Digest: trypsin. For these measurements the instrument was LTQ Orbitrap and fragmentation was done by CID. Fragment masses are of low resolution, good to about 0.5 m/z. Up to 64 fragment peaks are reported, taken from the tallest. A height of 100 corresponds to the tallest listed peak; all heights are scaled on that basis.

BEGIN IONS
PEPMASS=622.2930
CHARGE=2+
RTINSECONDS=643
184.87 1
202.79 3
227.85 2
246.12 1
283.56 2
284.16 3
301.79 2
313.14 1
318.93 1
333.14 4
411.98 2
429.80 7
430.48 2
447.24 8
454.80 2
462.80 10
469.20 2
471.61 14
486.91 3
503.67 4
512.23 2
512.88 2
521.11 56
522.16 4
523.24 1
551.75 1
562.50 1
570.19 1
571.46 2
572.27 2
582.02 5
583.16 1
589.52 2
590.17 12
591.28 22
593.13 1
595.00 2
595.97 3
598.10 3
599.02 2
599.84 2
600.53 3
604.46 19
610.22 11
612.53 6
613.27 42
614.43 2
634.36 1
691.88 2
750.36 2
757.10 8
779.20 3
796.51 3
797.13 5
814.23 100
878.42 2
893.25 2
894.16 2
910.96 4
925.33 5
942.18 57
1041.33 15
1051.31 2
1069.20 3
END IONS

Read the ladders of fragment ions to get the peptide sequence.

Precursor m/z 622.2930 at 2+ works out to 1242.571 Da neutral mass.

The y ions, taken from the C-terminus, build up from water plus a proton (19.018):
y(n) 333.14: +314.12 = a gap that could be K/Q + W
y(n) 447.24: +114.10 = N
y(n) 610.22: +162.98 = Y
y(n) 757.10: +146.88 = a mass that would fit F, or M(+15.99)
y(n) 814.23: +57.13 = G
y(n) 942.18: +127.95 = K/Q
y(n) 1041.33: +99.15 = V
Last y -> MH+ (whole peptide): 202.25 = a gap that could be A + M, or D + S, or T + T

From a start of one proton (1.007), the b ions read from the N-terminal end:
b2 202.79: +201.78 = a gap that could be A + M, or D + S, or T + T
b(n) 486.91: +284.12 = a gap that could be F + H, or H + M(+15.99), or K/Q + R
b(n) 1069.20: +582.29 = unidentified residues
End of the b ladder to MH+ - H2O: 156.37 = R

Given the precursor mass, the b ion at 1069.20 and the y ion at 333.14 break bonds that are 157.75 apart: a gap that could be A + S, or G + T

Result: {201.78}V(K/Q)G{146.88}YN{157.75}R, incomplete where a mass is shown.

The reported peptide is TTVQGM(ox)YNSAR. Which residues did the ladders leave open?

201.78 Da is TT, whose residues add up to 202.095.
146.88 Da is M(ox), whose residues add up to 147.035.
157.75 Da is SA, whose residues add up to 158.069.
Whole peptide: calculated 1242.566 Da, measured 1242.571.

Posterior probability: 99%
Peak identities:
y(3) 333.14
y(4) 447.24
y(5) 610.22
y(6) 757.10
y(7) 814.23
y(8) 942.18
y(8)++ 471.61
y(9) 1041.33
y(9)++ 521.11
b(2) 202.79
b(5) 486.91
b(10) 1069.20
y(8)-H2O++ 462.80
b(7)-H2O 779.20
precursor-H2O++ 613.27